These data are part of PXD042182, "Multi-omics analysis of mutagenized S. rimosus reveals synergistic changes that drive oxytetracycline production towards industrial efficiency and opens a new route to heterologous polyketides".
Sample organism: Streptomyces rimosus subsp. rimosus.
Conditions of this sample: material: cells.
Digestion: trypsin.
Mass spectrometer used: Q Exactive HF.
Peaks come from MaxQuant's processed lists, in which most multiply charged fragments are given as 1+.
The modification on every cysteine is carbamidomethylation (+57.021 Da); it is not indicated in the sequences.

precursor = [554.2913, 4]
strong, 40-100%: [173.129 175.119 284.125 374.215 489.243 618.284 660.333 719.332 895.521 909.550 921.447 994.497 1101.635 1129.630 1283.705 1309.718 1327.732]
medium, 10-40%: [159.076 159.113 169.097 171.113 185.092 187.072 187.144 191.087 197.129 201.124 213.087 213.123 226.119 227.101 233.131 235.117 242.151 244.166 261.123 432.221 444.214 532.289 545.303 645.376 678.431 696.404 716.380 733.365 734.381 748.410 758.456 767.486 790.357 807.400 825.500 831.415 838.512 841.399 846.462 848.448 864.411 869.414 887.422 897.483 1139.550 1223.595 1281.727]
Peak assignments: 175.119 is y1, 374.215 is y3, 489.243 is y4, 618.284 is y5, 719.332 is y6, 887.422 is y8, 444.214 is y8^2+, 532.289 is b4, 645.376 is b5, 758.456 is b6, 895.521 is b7, 1129.630 is b9, 1327.732 is b11, 748.410 is b13^2+, 869.414 is y8-H2O, 1309.718 is b11-H2O, 1101.635 is a9, 159.076 is int(DA-CO), 169.097 is int(PA), 187.072 is int(DA), 235.117 is int(HP)
Peptide candidates:
- FRLDLIHPHPTPATEDAQR, probability 0.99
Monoisotopic mass: 2213.1341 Da
Cleavages seen: 11 of 18
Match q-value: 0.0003